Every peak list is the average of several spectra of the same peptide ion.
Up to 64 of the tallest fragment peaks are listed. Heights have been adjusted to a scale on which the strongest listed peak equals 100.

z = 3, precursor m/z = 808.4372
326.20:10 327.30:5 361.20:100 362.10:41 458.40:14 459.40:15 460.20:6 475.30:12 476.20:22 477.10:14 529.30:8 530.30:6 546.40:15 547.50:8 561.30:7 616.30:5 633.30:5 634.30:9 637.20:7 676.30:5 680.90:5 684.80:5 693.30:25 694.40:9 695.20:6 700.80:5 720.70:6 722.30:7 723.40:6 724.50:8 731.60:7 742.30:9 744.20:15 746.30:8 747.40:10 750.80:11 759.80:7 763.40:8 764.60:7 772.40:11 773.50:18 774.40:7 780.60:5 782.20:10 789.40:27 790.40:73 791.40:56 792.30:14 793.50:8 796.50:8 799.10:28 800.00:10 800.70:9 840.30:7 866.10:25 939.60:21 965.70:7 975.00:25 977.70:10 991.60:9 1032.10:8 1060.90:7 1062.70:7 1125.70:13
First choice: GTIAVIEPIFKEYGVIFANGER - 90%
Chemical formula: C113H175N27O32
Theoretical neutral mass: 2422.2896 Da
Intensity explained: 33%
Backbone bonds with an ion: 8 of 21
Fragment annotation: 361.20 -> y3, 475.30 -> y4, 529.30 -> y5-17, 546.40 -> y5, 693.30 -> y6, 694.40 -> y6 isotope, 731.60 -> b13^2+, 763.40 -> b8-18, 800.70 -> b15-18^2+, 866.10 -> b16^2+, 939.60 -> b17^2+, 975.00 -> b18^2+, 991.60 -> y17^2+, 1060.90 -> b20^2+, 1125.70 -> y10

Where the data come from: This sample is of Rattus norvegicus origin. Fragmentation mode: CID. Expect fragment mass errors of up to 0.5 m/z.